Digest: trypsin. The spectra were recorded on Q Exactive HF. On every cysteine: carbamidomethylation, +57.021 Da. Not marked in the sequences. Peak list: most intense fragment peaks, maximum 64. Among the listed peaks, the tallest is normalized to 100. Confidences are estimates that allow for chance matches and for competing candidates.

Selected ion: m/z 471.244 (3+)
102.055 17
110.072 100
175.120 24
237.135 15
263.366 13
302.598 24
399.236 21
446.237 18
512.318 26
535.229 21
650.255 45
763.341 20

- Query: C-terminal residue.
  R (arginine).

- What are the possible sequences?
  * RLELHLDECAR [0.99]

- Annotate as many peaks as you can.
  175.120: y(1); 535.229: y(4); 650.255: y(5); 763.341: y(6); 399.236: b(3); 512.318: b(4); 102.055: immonium E; 110.072: immonium H

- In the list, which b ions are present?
  b3 and b4.

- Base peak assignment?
  Peak at m/z 110.072, assigned immonium H: the immonium ion of histidine.

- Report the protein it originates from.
  Sigma-70 family RNA polymerase sigma factor (F6W70_14525, A0AAD3ZYE7, Microbacterium maritypicum), residues 219 to 229; it is shared, with other genes numbering 3.